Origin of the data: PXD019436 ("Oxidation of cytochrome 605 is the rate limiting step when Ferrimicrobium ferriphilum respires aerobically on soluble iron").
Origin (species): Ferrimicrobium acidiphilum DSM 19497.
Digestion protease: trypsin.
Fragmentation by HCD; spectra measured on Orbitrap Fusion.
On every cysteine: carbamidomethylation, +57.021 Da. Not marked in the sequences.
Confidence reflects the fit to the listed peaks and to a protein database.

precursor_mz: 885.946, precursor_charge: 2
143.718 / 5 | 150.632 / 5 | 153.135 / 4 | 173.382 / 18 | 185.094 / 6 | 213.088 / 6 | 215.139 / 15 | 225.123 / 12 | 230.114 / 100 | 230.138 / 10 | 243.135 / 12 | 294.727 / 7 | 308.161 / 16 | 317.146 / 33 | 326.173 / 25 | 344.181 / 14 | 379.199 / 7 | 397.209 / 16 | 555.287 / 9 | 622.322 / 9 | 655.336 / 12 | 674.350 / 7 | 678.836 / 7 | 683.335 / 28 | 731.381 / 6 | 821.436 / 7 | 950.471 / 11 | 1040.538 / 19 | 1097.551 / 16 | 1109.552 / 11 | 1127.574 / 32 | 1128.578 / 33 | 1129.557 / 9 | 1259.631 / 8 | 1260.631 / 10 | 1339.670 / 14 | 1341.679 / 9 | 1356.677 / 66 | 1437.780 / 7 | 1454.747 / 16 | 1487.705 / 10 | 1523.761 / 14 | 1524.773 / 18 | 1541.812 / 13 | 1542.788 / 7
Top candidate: ELTAPPFGHFPFLSPN (very high)
Elemental formula: C86H119N19O22
Explained intensity: 65%
Cleavages seen: 10 of 15
From protein: WD40-like Beta Propeller Repeat protein (FEAC_03170, A0A0D8FXK3)
Location: 72-87
Organism: Ferrimicrobium acidiphilum
Peptide ends: one end was not made by the enzyme
Residues the ladder does not order: P6-H9, P11-F12, P15-N16
Ions assigned: [(185.09, "int SP"), (213.09, "y2-NH3"), (215.14, "a2"), (225.12, "b2-H2O"), (230.11, "y2"), (243.14, "b2"), (317.15, "y3"), (326.17, "b3-H2O"), (344.18, "b3"), (397.21, "b4-H2O"), (674.35, "y6"), (678.84, "y12 2+"), (683.34, "int PPFGHF"), (821.44, "y15 2+"), (950.47, "b9"), (1097.55, "b10"), (1259.63, "y11"), (1260.63, "y11 isotope"), (1339.67, "y12-NH3"), (1341.68, "b12"), (1356.68, "y12"), (1454.75, "b13"), (1523.76, "b14-H2O"), (1524.77, "b14-H2O isotope")]